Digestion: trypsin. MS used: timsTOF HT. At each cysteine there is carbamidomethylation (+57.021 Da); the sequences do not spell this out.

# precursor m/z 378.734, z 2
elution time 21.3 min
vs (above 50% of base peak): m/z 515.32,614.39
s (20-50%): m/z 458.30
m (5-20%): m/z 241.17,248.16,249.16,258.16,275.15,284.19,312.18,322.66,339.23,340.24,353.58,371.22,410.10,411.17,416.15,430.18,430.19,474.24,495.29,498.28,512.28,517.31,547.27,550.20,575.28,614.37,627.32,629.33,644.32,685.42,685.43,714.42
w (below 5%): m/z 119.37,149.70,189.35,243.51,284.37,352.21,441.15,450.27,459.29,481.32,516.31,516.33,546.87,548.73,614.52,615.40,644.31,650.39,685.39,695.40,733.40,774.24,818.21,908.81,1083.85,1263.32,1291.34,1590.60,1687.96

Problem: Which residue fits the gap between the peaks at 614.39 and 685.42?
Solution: Gap 71.03: alanine (A), residue mass 71.04.

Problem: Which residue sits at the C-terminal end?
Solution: Lysine, i.e. K.

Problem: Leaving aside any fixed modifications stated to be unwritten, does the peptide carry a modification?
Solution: No, nothing to report.

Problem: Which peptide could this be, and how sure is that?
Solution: AAVGPITK
Confidence: 0.99

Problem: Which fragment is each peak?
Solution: y(2) 248.16; y(5) 2+ 258.16; y(4) 458.30; y(5) 515.32; y(6) 614.39; y(7) 685.42

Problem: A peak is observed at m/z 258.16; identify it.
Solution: You are looking at y(5) 2+ at m/z 258.16, which corresponds to the last 5 residues (GPITK), charge 2+.

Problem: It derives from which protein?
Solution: Probable translation initiation factor IF-2 (infB, A0ABY6HNJ0), residues 411 to 418.

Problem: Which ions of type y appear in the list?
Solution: y2, y4, y5, y6 and y7.